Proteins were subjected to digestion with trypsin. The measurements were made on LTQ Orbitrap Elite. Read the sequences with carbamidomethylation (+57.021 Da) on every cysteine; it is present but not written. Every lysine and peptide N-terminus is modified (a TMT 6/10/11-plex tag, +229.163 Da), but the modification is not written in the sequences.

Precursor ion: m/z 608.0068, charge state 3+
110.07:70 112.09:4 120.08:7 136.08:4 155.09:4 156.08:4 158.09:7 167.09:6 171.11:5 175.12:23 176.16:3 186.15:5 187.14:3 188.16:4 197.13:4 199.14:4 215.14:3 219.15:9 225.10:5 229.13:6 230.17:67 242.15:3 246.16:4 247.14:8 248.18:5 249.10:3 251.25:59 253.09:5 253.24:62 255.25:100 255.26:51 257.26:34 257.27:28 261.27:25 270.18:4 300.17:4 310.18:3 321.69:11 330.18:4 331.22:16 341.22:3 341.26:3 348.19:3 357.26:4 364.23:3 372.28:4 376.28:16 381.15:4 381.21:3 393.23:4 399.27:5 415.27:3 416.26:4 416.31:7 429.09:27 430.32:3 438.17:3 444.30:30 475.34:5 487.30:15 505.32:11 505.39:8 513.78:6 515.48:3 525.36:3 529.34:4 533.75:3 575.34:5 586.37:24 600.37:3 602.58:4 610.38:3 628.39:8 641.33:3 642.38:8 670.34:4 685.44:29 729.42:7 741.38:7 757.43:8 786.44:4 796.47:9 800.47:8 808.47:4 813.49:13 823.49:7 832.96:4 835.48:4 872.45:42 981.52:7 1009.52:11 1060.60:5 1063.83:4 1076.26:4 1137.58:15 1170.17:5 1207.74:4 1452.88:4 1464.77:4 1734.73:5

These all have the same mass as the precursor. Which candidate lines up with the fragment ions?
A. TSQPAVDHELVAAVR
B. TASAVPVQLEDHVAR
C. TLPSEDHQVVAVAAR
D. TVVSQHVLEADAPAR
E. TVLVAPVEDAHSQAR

TLPSEDHQVVAVAAR, listed as C.

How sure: secure, 99%
Peak assignments: 110.07 Imm-H; 112.09 Imm-R-NH3; 158.09 y1-NH3; 175.12 y1; 229.13 y2-NH3; 230.17 whole tag; 242.15 AVA internal; 246.16 y2; 270.18 VVA internal; 300.17 y3-NH3; 331.22 b1; 341.22 VAVA internal; 381.15 DHQ internal; 416.31 a2; 444.30 b2; 487.30 y5; 586.37 y6; 610.38 b4-H2O; 628.39 b4; 641.33 y12 2+; 685.44 y7; 757.43 b5; 796.47 y8-NH3; 813.49 y8; 872.45 b6; 981.52 a7; 1009.52 b7; 1137.58 b8